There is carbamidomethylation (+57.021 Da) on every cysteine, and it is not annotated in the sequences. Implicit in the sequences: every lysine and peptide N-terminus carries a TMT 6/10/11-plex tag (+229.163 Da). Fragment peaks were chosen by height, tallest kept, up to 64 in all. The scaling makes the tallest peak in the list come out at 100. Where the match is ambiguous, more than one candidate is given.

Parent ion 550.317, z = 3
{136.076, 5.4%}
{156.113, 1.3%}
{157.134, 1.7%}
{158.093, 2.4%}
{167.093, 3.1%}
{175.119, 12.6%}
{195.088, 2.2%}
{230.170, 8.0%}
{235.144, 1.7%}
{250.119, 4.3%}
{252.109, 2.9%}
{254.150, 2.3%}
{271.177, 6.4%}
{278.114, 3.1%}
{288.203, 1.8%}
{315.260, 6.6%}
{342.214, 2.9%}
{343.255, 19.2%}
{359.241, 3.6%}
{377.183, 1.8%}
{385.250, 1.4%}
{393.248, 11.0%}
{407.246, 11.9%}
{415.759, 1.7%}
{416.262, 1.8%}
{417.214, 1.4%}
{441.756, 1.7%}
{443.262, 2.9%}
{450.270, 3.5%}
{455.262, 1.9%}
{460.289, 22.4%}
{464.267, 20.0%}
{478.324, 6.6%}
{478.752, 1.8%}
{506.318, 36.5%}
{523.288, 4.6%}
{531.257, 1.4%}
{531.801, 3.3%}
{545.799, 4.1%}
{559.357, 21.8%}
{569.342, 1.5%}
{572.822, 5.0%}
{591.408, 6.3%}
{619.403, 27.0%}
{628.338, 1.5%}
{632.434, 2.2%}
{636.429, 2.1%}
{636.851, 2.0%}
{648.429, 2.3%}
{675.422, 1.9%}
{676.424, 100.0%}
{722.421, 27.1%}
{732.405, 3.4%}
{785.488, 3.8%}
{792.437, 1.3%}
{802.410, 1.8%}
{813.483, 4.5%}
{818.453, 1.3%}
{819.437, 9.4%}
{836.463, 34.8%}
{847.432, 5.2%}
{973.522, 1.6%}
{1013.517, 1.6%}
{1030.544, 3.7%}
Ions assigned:
* 136.08 = imm Y
* 158.09 = y1-NH3
* 167.09 = int. GH-CO
* 175.12 = y1
* 195.09 = int. GH
* 230.17 = tag ion
* 250.12 = int. NY-CO
* 252.11 = int. HN
* 271.18 = y2-NH3
* 278.11 = int. NY
* 288.20 = y2
* 315.26 = a1
* 342.21 = y3-NH3
* 343.26 = b1
* 359.24 = y3
* 377.18 = int. NYV
* 407.25 = b5^2+
* 443.26 = y4-NH3
* 455.26 = b6-H2O^2+
* 460.29 = y4
* 464.27 = b6^2+
* 478.32 = a2
* 478.75 = y8-NH3^2+
* 506.32 = b2
* 545.80 = b7^2+
* 559.36 = y5
* 591.41 = a3
* 619.40 = b3
* 636.85 = b9-H2O^2+
* 648.43 = a4
* 676.42 = b4
* 722.42 = y6
* 785.49 = a5
* 813.48 = b5
* 818.45 = y7-H2O
* 819.44 = y7-NH3
* 836.46 = y7
* 973.52 = y8
* 1013.52 = y9-NH3
* 1030.54 = y9
Peptide candidates: {"LYLGHNYVTAIR": 0.99}
Modified residues: only the fixed ones
Explained intensity: 87%
Bond coverage: 11 of 11
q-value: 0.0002
Protein match: Serotransferrin (Tf, Q921I1)
Order not shown by the fragments: none

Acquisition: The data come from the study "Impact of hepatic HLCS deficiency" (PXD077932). The sample is from Mus musculus. Experimental condition: run type: fraction series; material: liver; genotype: Hlcs floxed; time: 24 h fasted; tmt mix: eGFP-injected control and iCre-injected Hlcs liver knockout; fraction: 12. Digest: trypsin. The instrument was Orbitrap Fusion Lumos, and the fragmentation method was HCD.